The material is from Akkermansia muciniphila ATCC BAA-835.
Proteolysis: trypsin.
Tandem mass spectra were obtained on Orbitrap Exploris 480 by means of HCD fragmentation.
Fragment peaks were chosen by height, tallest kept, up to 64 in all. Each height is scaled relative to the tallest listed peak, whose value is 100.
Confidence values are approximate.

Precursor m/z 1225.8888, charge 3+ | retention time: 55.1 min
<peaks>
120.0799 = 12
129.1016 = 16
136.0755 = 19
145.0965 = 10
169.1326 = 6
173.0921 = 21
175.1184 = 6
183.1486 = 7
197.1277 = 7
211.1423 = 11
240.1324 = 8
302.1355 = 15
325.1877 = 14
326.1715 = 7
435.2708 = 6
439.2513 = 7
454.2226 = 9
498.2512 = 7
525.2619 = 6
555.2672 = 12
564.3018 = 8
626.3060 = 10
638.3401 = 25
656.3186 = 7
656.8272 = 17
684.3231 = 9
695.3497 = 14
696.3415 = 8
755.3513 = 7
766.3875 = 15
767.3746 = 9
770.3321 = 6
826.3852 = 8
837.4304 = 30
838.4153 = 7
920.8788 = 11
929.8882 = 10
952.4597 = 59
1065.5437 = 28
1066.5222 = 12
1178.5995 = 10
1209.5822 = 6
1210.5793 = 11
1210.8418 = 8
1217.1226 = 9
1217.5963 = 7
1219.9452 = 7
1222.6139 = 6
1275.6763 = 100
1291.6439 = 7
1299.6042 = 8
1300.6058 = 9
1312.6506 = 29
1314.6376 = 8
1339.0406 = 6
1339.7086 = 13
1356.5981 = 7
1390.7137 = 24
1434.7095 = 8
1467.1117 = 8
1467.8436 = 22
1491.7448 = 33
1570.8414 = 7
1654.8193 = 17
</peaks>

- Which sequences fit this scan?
  TAEPVQEASKEENEDNSYYTDPLIDAAMEIFR [very high, 99%]

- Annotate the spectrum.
  y1 175.1184 | y3 435.2708 | y5 695.3497 | y6 766.3875 | y7 837.4304 | y8 952.4597 | y9 1065.5437 | y11 1275.6763 | y11^2 638.3401 | y12 1390.7137 | y13 1491.7448 | y14 1654.8193 | b2 173.0921 | b3 302.1355 | b5 498.2512 | b6 626.3060 | b7 755.3513 | b8 826.3852 | b12 1299.6042 | b17^2 929.8882 | b17-H2O^2 920.8788 | a2 145.0965 | int PV-CO 169.1326 | int PL-CO 183.1486 | int PV 197.1277 | int PL 211.1423 | int PVQ 325.1877 | int EPV 326.1715 | int DPLI 439.2513 | int PVQEA 525.2619 | imm. F 120.0799 | imm. Y 136.0755 | b12 M+1 1300.6058

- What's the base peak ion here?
  m/z 1275.6763 is identified as y11, representing the last 11 residues (PLIDAAMEIFR), charge 1+.

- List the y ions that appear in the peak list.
  y1, y3, y5, y6, y7, y8, y9, y11, y12, y13 and y14.

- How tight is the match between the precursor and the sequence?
  Error -3.4 ppm vs. calculated m/z 1225.8929.